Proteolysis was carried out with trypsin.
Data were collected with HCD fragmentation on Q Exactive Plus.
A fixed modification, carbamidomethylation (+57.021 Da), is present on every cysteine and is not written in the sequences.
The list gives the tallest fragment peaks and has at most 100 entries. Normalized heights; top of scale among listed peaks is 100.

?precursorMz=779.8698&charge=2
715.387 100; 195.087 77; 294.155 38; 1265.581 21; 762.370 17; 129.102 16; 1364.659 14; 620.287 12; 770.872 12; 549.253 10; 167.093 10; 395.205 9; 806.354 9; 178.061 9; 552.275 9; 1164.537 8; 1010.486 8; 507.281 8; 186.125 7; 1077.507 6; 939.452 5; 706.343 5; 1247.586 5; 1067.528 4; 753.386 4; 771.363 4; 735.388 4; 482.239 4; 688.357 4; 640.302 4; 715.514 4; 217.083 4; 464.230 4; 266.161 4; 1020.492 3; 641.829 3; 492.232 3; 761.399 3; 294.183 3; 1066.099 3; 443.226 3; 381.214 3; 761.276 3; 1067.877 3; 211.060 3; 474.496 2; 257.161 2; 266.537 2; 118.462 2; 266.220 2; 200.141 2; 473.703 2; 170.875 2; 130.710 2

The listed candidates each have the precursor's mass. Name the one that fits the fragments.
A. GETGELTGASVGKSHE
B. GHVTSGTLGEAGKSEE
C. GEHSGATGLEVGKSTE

GHVTSGTLGEAGKSEE (B). For the b and y ions, the match counts are 1 for A, 20 for B and 2 for C.

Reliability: 0.99
Interpreted peaks: 492.232 (y4), 549.253 (y5), 620.287 (y6), 806.354 (y8), 1020.492 (y10), 1077.507 (y11), 1164.537 (y12), 1265.581 (y13), 1364.659 (y14), 195.087 (b2), 294.155 (b3), 395.205 (b4), 482.239 (b5), 640.302 (b7), 753.386 (b8), 939.452 (b10), 1010.486 (b11), 1067.528 (b12), 641.829 (b14++), 706.343 (b15++), 1247.586 (y13-H2O), 464.230 (b5-H2O), 735.388 (b8-H2O), 167.093 (a2), 266.161 (a3), 770.872 (p-H2O++), 771.363 (p-NH3++), 186.125 (internal GK), 217.083 (internal SE), 257.161 (internal AGK)